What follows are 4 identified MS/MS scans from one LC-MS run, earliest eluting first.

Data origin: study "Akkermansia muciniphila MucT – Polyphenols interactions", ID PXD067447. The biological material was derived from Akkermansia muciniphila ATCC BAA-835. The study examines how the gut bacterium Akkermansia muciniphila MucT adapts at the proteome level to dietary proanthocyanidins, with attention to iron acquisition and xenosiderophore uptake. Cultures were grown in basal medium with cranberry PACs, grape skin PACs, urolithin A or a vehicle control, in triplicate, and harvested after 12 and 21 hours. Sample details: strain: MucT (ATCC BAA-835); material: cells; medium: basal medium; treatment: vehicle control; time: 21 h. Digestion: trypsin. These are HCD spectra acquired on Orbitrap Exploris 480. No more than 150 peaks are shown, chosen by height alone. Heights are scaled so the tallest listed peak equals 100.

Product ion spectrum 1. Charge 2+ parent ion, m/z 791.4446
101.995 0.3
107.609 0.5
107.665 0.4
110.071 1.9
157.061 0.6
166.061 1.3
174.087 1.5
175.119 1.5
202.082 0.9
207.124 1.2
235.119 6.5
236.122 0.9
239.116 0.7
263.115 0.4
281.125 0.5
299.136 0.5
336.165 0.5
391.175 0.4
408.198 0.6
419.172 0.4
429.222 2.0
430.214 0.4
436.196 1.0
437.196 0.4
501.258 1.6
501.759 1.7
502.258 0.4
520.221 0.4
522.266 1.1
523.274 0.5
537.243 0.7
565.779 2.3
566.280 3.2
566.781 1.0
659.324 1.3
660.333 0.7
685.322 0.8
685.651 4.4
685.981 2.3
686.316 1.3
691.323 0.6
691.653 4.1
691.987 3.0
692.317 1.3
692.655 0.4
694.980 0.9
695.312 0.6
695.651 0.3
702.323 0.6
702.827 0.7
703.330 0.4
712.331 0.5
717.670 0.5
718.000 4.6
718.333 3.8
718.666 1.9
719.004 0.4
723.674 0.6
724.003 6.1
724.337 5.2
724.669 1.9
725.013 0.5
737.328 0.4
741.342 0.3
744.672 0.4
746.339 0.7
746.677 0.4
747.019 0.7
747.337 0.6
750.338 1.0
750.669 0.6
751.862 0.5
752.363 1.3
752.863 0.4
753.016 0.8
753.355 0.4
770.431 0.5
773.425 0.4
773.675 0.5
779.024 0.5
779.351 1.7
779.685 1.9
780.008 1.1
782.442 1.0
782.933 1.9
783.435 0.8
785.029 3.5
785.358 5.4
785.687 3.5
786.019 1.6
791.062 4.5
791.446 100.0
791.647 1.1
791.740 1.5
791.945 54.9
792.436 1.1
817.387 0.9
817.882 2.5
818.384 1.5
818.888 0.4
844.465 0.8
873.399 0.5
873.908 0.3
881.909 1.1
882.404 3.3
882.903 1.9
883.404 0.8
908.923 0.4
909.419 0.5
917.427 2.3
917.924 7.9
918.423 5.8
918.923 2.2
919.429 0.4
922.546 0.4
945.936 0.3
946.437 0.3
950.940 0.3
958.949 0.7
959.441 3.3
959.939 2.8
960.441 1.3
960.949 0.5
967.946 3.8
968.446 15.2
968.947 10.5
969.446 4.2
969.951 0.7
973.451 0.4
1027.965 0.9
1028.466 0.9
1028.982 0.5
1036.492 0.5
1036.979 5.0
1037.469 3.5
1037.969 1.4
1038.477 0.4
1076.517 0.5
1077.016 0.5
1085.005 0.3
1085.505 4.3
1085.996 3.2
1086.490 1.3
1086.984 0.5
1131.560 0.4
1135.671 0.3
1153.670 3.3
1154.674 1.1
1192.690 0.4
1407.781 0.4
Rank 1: ANSRPIVALNVGSQR - 0.90
Theoretical neutral mass: 1580.8747 Da
Precursor mass error: -0.0 ppm
Backbone bonds with an ion: 7 of 14
Protein's organism: Akkermansia muciniphila
Order not shown by the fragments: A1-R4, P5-V7, N10-V11, S13-Q14
Ions assigned: 175.12 (y1); 773.43 (y7); 844.47 (y8); 1153.67 (y11); 429.22 (b4); 922.55 (b9); 1135.67 (b11); 1192.69 (b12); 1407.78 (b14); 782.44 (prec-H2O(2+)); 782.93 (prec-NH3(2+)); 791.45 (prec(2+)); 783.44 (prec-NH3(2+) isotope); 791.95 (prec(2+) isotope); 1154.67 (y11 isotope)
Another precursor seems to contribute: NSPHTAEMVSADEWRHPYSR (3+, m/z 790.70): 202.08 (b2); 299.14 (b3); 436.20 (b4); 522.27 (y4); 537.24 (b5); 659.32 (y5)

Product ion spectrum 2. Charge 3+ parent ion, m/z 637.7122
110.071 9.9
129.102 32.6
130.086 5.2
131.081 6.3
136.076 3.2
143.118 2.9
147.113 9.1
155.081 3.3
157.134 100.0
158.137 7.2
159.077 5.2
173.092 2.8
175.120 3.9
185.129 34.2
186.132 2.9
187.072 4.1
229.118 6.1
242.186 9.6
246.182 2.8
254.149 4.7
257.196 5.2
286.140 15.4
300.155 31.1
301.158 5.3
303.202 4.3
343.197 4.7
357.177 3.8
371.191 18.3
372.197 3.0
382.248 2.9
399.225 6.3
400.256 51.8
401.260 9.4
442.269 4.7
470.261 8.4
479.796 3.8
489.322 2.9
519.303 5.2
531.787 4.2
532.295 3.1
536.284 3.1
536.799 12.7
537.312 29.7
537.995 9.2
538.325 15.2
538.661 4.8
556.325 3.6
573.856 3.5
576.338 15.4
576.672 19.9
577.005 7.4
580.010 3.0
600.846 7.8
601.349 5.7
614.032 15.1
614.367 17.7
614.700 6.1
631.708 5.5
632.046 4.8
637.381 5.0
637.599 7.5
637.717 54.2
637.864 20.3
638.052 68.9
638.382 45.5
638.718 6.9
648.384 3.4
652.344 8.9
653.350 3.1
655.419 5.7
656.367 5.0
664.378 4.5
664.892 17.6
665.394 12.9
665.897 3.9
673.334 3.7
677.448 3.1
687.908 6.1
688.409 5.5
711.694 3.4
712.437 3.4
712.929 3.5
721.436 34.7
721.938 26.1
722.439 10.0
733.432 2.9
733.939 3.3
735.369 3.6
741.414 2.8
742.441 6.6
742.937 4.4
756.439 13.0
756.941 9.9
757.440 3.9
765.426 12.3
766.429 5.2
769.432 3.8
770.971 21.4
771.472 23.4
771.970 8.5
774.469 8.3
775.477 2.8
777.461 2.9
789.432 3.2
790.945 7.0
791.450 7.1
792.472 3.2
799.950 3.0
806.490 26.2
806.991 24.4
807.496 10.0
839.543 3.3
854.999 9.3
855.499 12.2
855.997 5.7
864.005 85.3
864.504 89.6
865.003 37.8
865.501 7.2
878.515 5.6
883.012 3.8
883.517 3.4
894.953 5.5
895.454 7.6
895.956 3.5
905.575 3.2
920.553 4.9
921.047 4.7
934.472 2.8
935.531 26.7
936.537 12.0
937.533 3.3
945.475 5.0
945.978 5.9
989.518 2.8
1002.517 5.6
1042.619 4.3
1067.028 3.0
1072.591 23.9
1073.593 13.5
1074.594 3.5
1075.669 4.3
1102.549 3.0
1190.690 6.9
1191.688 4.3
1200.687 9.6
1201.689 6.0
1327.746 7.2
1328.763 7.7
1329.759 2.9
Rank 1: ALDAVLKKHGLLDHPGVK - 0.99
Theoretical neutral mass: 1910.1102 Da
Precursor mass error: +2.4 ppm
Backbone bonds with an ion: 17 of 17
Protein's organism: Akkermansia muciniphila
Order not shown by the fragments: none
Ions assigned: 147.11 (y1); 246.18 (y2); 303.20 (y3); 400.26 (y4); 537.31 (y5); 652.34 (y6); 765.43 (y7); 878.52 (y8); 935.53 (y9); 1072.59 (y10); 536.80 (y10(2+)); 1200.69 (y11); 600.85 (y11(2+)); 664.89 (y12(2+)); 721.44 (y13(2+)); 770.97 (y14(2+)); 806.49 (y15(2+)); 538.00 (y15(3+)); 864.01 (y16(2+)); 576.34 (y16(3+)); 920.55 (y17(2+)); 614.03 (y17(3+)); 185.13 (b2); 300.16 (b3); 371.19 (b4); 470.26 (b5); 839.54 (b8); 573.86 (b11(2+)); 687.91 (b13(2+)); 756.44 (b14(2+)); 883.01 (b17(2+)); 129.10 (y1-H2O); 130.09 (y1-NH3); 382.25 (y4-H2O); 712.44 (y13-H2O(2+)); 712.93 (y13-NH3(2+)); 855.00 (y16-H2O(2+)); 479.80 (b9-H2O(2+)); 157.13 (a2); 343.20 (a4); 442.27 (a5); 631.71 (prec-H2O(3+)); 155.08 (internal-PG); 159.08 (internal-DA-CO); 187.07 (internal-DA); 229.12 (internal-LD); 242.19 (internal-LK); 254.15 (internal-PGV); 257.20 (internal-KK); 286.14 (internal-DAV); 399.23 (internal-LDAV); 110.07 (imm(H)); 158.14 (a2 isotope); 186.13 (b2 isotope); 301.16 (b3 isotope); 372.20 (b4 isotope); 401.26 (y4 isotope); 538.33 (y15(3+) isotope); 538.66 (y15(3+) 2nd isotope); 576.67 (y16(3+) isotope); 577.01 (y16(3+) 2nd isotope); 601.35 (y11(2+) isotope); 614.37 (y17(3+) isotope); 614.70 (y17(3+) 2nd isotope); 632.05 (prec-H2O(3+) isotope); 653.35 (y6 isotope); 665.39 (y12(2+) isotope); 665.90 (y12(2+) 2nd isotope); 688.41 (b13(2+) isotope); 721.94 (y13(2+) isotope); 722.44 (y13(2+) 2nd isotope); 756.94 (b14(2+) isotope); 757.44 (b14(2+) 2nd isotope); 766.43 (y7 isotope); 771.47 (y14(2+) isotope); 771.97 (y14(2+) 2nd isotope); 806.99 (y15(2+) isotope); 807.50 (y15(2+) 2nd isotope); 855.50 (y16-H2O(2+) isotope); 856.00 (y16-H2O(2+) 2nd isotope); 864.50 (y16(2+) isotope); 865.00 (y16(2+) 2nd isotope); 865.50 (y16(2+) 3rd isotope); 883.52 (b17(2+) isotope); 921.05 (y17(2+) isotope); 936.54 (y9 isotope); 937.53 (y9 2nd isotope); 1073.59 (y10 isotope); 1074.59 (y10 2nd isotope); 1201.69 (y11 isotope)

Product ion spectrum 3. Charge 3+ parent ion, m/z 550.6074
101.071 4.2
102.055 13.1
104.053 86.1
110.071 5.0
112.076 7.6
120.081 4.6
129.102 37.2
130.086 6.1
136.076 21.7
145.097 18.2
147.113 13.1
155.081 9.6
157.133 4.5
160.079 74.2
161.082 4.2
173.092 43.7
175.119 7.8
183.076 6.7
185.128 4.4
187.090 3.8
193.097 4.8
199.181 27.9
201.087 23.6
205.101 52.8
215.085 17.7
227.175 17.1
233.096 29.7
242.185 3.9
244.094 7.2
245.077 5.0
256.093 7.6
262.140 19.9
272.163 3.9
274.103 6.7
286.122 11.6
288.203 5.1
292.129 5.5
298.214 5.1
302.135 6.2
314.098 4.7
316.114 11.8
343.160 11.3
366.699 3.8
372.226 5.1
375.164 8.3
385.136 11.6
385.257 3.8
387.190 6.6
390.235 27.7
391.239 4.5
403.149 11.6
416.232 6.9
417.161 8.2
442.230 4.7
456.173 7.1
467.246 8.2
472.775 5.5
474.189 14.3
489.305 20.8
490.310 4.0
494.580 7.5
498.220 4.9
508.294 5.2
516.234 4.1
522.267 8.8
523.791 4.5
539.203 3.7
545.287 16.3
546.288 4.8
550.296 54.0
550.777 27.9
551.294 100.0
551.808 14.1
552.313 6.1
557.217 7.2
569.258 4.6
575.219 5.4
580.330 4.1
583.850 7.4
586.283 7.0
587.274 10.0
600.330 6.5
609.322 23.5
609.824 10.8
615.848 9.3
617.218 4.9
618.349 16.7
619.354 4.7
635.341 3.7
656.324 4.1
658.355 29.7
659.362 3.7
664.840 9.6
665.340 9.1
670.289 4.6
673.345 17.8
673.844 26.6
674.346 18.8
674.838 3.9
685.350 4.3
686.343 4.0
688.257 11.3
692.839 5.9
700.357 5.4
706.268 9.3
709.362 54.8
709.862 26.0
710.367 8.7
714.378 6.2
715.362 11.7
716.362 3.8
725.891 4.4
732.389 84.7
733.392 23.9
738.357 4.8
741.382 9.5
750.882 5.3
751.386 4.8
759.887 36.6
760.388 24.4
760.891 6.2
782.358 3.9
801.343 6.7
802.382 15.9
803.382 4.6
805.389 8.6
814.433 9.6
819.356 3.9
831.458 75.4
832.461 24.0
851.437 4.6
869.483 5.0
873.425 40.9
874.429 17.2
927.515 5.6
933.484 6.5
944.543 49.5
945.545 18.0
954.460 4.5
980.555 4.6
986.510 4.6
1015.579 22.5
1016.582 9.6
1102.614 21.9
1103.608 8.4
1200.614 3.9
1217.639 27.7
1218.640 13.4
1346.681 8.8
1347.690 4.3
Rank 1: MTAEDSALVNEVKDK - 0.99
Theoretical neutral mass: 1648.7978 Da
Precursor mass error: +1.6 ppm
Backbone bonds with an ion: 14 of 14
Protein's organism: Akkermansia muciniphila
Order not shown by the fragments: none
Ions assigned: 147.11 (y1); 262.14 (y2); 390.24 (y3); 489.31 (y4); 618.35 (y5); 732.39 (y6); 366.70 (y6(2+)); 831.46 (y7); 416.23 (y7(2+)); 944.54 (y8); 472.78 (y8(2+)); 1015.58 (y9); 508.29 (y9(2+)); 1102.61 (y10); 1217.64 (y11); 609.32 (y11(2+)); 1346.68 (y12); 673.84 (y12(2+)); 709.36 (y13(2+)); 759.89 (y14(2+)); 233.10 (b2); 706.27 (b7); 819.36 (b8); 129.10 (y1-H2O); 130.09 (y1-NH3); 372.23 (y3-H2O); 600.33 (y5-H2O); 714.38 (y6-H2O); 715.36 (y6-NH3); 814.43 (y7-NH3); 927.52 (y8-NH3); 1200.61 (y11-NH3); 664.84 (y12-H2O(2+)); 700.36 (y13-H2O(2+)); 750.88 (y14-H2O(2+)); 215.09 (b2-H2O); 286.12 (b3-H2O); 688.26 (b7-H2O); 801.34 (b8-H2O); 205.10 (a2); 145.10 (internal-TA-CO); 155.08 (internal-TA-H2O); 157.13 (internal-AL-CO); 173.09 (internal-TA); 183.08 (internal-AE-H2O); 185.13 (internal-AL); 201.09 (internal-AE); 244.09 (internal-NE); 245.08 (internal-ED); 256.09 (internal-DSA-H2O); 272.16 (internal-SAL); 274.10 (internal-DSA); 302.14 (internal-TAE); 316.11 (internal-AED); 343.16 (internal-VNE); 387.19 (internal-DSAL); 403.15 (internal-AEDS); 417.16 (internal-TAED); 442.23 (internal-VNEV); 102.06 (imm(E)); 104.05 (imm(M)); 391.24 (y3 isotope); 490.31 (y4 isotope); 609.82 (y11(2+) isotope); 619.35 (y5 isotope); 665.34 (y12-H2O(2+) isotope); 674.35 (y12(2+) isotope); 709.86 (y13(2+) isotope); 710.37 (y13(2+) 2nd isotope); 716.36 (y6-NH3 isotope); 733.39 (y6 isotope); 751.39 (y14-H2O(2+) isotope); 760.39 (y14(2+) isotope); 760.89 (y14(2+) 2nd isotope); 832.46 (y7 isotope); 945.55 (y8 isotope); 1016.58 (y9 isotope); 1103.61 (y10 isotope); 1218.64 (y11 isotope); 1347.69 (y12 isotope)
Another precursor seems to contribute: LLAEQGCPLR (2+, m/z 550.30): 175.12 (y1); 227.18 (b2); 288.20 (y2); 298.21 (b3); 385.26 (y3); 545.29 (y5); 673.35 (y6); 873.43 (y8); 986.51 (y9)

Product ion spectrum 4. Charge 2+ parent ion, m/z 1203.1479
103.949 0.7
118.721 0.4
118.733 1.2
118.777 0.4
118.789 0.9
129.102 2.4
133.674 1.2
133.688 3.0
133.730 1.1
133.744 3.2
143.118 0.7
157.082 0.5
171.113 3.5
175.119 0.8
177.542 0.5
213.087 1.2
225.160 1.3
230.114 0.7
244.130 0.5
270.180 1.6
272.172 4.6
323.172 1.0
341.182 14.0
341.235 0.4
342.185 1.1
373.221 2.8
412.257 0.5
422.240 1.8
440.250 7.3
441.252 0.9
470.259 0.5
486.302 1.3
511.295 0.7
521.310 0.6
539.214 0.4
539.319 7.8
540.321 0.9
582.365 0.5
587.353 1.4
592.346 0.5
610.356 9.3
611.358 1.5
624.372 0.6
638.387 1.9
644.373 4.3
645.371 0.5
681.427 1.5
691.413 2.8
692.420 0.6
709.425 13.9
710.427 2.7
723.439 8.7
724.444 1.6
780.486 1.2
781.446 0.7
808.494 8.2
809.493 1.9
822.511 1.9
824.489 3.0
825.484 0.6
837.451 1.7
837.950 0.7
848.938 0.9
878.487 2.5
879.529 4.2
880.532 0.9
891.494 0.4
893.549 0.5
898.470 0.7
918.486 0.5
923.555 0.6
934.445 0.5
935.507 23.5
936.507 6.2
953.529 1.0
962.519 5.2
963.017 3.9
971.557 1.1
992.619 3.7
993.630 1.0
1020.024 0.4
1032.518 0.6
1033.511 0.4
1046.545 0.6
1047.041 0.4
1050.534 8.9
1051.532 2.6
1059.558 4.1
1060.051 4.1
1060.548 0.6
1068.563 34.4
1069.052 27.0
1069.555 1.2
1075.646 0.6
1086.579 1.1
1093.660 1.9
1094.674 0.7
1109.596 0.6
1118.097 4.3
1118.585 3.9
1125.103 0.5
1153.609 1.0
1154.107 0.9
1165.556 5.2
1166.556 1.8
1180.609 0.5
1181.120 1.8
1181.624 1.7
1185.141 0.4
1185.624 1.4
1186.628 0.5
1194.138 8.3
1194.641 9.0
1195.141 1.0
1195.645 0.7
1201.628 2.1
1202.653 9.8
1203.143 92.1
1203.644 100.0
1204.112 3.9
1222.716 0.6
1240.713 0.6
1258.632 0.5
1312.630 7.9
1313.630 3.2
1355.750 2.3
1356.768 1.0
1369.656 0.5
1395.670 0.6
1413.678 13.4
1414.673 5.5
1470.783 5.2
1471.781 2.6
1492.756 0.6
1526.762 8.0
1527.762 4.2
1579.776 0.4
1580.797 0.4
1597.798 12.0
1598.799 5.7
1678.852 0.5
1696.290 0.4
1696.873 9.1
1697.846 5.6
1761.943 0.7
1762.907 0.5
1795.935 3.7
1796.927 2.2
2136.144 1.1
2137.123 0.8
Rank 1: VAVPDKVVALTFDDGPHGTLTPR - 0.99
Theoretical neutral mass: 2404.2751 Da
Precursor mass error: +2.6 ppm
Backbone bonds with an ion: 21 of 22
Protein's organism: Akkermansia muciniphila
Order not shown by the fragments: P16-H17
Ions assigned: 175.12 (y1); 272.17 (y2); 373.22 (y3); 486.30 (y4); 587.35 (y5); 644.37 (y6); 878.49 (y8); 935.51 (y9); 1050.53 (y10); 1165.56 (y11); 1312.63 (y12); 1413.68 (y13); 1526.76 (y14); 1597.80 (y15); 1696.87 (y16); 848.94 (y16(2+)); 1795.94 (y17); 898.47 (y17(2+)); 962.52 (y18(2+)); 1020.02 (y19(2+)); 1068.56 (y20(2+)); 1118.10 (y21(2+)); 1153.61 (y22(2+)); 171.11 (b2); 270.18 (b3); 610.36 (b6); 709.43 (b7); 808.49 (b8); 879.53 (b9); 992.62 (b10); 1093.66 (b11); 1355.75 (b13); 1470.78 (b14); 918.49 (y9-NH3); 1032.52 (y10-H2O); 1395.67 (y13-H2O); 1579.78 (y15-H2O); 1678.85 (y16-H2O); 1059.56 (y20-H2O(2+)); 592.35 (b6-H2O); 691.41 (b7-H2O); 1075.65 (b11-H2O); 1222.72 (b12-H2O); 143.12 (a2); 582.37 (a6); 681.43 (a7); 1194.14 (prec-H2O(2+)); 1203.14 (prec(2+)); 213.09 (internal-PD); 244.13 (internal-DK); 341.18 (internal-PDK); 440.25 (internal-VPDK); 539.32 (internal-PDKVV); 342.19 (internal-PDK isotope); 441.25 (internal-VPDK isotope); 540.32 (internal-PDKVV isotope); 611.36 (b6 isotope); 645.37 (y6 isotope); 692.42 (b7-H2O isotope); 710.43 (b7 isotope); 809.49 (b8 isotope); 880.53 (b9 isotope); 936.51 (y9 isotope); 963.02 (y18(2+) isotope); 993.63 (b10 isotope); 1051.53 (y10 isotope); 1060.05 (y20-H2O(2+) isotope); 1060.55 (y20-H2O(2+) 2nd isotope); 1154.11 (y22(2+) isotope); 1166.56 (y11 isotope); 1194.64 (prec-H2O(2+) isotope); 1195.14 (prec-H2O(2+) 2nd isotope); 1195.65 (prec-H2O(2+) 3rd isotope); 1203.64 (prec(2+) isotope); 1313.63 (y12 isotope); 1414.67 (y13 isotope); 1471.78 (b14 isotope); 1527.76 (y14 isotope); 1598.80 (y15 isotope); 1796.93 (y17 isotope)